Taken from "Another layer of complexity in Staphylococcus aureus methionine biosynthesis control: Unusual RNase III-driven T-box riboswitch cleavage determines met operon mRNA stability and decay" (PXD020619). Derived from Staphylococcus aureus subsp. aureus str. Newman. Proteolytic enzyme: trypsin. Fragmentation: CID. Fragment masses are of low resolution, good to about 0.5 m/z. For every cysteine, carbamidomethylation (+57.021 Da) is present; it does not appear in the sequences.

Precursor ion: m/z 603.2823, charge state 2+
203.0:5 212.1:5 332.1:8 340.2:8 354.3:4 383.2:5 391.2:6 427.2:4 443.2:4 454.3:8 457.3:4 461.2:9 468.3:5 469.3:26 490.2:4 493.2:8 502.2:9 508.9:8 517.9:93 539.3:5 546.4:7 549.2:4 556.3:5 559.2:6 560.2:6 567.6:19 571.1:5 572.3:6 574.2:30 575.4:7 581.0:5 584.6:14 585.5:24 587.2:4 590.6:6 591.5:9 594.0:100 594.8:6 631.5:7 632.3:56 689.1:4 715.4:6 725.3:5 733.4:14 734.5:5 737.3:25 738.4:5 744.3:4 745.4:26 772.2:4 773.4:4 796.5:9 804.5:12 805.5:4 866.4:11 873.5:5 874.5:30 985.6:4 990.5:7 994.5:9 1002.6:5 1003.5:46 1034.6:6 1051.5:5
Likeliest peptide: AMEELYEQGK(+8)
Conf.: 99%
PTMs: a heavy SILAC label on K10 | Elemental formula: C45[13C]6H80N10[15N]2O19S | Calculated monoisotopic mass: 1204.5525 Da | Precursor mass error: -2.1 ppm | Explained intensity: 53% | Cleavages seen: 8 of 9 | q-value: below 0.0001 | Source protein: Aldo/keto reductase family protein (NWMN_0672, A0A0H3K7I4) | Location: 123-132
Fragment assignments:
b2 203.0
y2 212.1
b3 332.1
y3 340.2
b4-H2O 443.2
b4 461.2
y4 469.3
y8^2 502.2
b5-H2O 556.3
b5 574.2
b5 iso1 575.4
prec-H2O^2 594.0
y5 632.3
b6 737.3
b6 iso1 738.4
y6 745.4
b7 866.4
y7 874.5
y8-H2O 985.6
b8 994.5
y8 1003.5
b9 1051.5